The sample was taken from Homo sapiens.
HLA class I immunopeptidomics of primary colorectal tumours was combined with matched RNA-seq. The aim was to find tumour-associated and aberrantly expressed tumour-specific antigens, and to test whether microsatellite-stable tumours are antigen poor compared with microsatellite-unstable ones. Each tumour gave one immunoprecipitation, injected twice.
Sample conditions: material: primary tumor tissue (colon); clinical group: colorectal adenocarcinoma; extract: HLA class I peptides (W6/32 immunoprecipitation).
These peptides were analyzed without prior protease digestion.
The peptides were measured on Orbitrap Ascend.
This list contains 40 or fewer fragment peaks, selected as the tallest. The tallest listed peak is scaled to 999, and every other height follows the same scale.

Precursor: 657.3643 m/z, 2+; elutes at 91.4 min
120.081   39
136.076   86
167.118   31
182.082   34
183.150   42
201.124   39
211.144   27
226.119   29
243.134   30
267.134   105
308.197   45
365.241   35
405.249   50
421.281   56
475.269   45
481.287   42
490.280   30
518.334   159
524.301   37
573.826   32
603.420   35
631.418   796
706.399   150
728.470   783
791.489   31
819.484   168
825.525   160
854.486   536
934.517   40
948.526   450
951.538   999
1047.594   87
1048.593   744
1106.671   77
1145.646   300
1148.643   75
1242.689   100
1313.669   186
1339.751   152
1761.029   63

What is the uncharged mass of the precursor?
Applying (m/z − 1.00728) × 2 yields 1312.714 Da.

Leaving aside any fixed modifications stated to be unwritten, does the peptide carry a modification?
No, none to report.

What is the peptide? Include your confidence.
  APRGVPQIEVTF - very strong

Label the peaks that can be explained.
120.08: immonium F
267.13: y_2
481.29: b_5
524.30: b_10 2+
706.40: b_7
791.49: a_8
819.48: b_8
948.53: b_9
1047.59: b_10
1148.64: b_11
1242.69: y_11